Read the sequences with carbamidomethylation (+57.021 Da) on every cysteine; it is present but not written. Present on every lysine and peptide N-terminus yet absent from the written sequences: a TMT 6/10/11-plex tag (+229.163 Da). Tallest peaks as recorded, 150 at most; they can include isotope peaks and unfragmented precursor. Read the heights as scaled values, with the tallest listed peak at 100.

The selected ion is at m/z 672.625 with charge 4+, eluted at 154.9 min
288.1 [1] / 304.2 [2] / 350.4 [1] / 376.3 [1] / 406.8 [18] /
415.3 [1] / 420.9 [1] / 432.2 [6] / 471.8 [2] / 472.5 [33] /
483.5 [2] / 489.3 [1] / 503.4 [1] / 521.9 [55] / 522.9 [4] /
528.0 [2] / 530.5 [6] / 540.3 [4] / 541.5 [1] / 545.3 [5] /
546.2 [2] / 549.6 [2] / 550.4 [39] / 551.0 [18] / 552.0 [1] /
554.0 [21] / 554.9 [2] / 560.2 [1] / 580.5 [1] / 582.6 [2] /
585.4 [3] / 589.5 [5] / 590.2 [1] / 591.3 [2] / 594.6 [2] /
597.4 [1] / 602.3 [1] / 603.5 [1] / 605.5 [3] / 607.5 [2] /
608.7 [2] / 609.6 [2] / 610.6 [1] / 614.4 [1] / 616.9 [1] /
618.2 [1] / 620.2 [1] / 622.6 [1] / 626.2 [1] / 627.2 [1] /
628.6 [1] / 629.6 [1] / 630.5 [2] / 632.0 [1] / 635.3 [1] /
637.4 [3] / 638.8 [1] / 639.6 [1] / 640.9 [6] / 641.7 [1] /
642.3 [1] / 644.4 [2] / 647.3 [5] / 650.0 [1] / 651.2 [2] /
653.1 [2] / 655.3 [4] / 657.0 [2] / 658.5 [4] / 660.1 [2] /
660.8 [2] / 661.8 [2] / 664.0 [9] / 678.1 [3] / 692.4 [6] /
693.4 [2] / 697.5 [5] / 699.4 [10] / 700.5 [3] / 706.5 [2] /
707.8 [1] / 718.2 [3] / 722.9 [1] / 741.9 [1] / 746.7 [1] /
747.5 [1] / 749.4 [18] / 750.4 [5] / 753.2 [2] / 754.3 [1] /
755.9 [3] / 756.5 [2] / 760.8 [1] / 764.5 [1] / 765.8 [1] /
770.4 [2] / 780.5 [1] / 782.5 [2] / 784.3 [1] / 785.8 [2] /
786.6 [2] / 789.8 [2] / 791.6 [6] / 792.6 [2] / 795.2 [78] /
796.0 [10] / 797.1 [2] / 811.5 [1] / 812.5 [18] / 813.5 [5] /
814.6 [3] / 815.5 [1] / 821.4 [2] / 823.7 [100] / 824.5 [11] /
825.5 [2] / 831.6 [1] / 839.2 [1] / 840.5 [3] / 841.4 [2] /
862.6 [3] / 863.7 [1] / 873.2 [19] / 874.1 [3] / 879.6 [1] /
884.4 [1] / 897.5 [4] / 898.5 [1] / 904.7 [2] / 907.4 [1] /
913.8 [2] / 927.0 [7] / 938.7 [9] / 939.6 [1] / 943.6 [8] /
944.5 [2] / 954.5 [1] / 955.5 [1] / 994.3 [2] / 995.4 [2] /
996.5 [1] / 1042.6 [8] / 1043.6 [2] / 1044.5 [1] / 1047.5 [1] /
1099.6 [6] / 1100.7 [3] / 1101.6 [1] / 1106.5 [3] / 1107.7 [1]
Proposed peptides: {"ATTPVIMVGPGTGVAPFIGFIQER": "99%"}
Modified residues: only the fixed ones
Calculated mass: 2686.4719 Da
Share of listed intensity explained: 64%
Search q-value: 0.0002
Protein match: NADPH--cytochrome P450 reductase (POR, P16435)
Location: 524-547
Stretches of unproven order: A1-V5, P10-V14, P16-F17, Q22-R24
Interpreted peaks: 432.2 y3, 545.3 y4, 692.4 y5, 749.4 y6, 862.6 y7, 554.0 y9(2+), 795.2 y15(2+), 823.7 y16(2+), 873.2 y17(2+), 938.7 y18(2+), 699.4 b5, 812.5 b6, 406.8 b6(2+), 943.6 b7, 472.5 b7(2+), 1042.6 b8, 521.9 b8(2+), 1099.6 b9, 550.4 b9(2+), 755.9 b14(2+), 546.2 y4 M+1, 693.4 y5 M+1, 700.5 b5 M+1, 750.4 y6 M+1, 813.5 b6 M+1, 863.7 y7 M+1, 944.5 b7 M+1, 1043.6 b8 M+1, 1100.7 b9 M+1

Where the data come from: The specimen is from Homo sapiens. Sample details: fraction: 2. Peptides were generated by digestion with trypsin. Spectra were recorded on Orbitrap Fusion Lumos using CID fragmentation. Expect fragment mass errors of up to 0.5 m/z.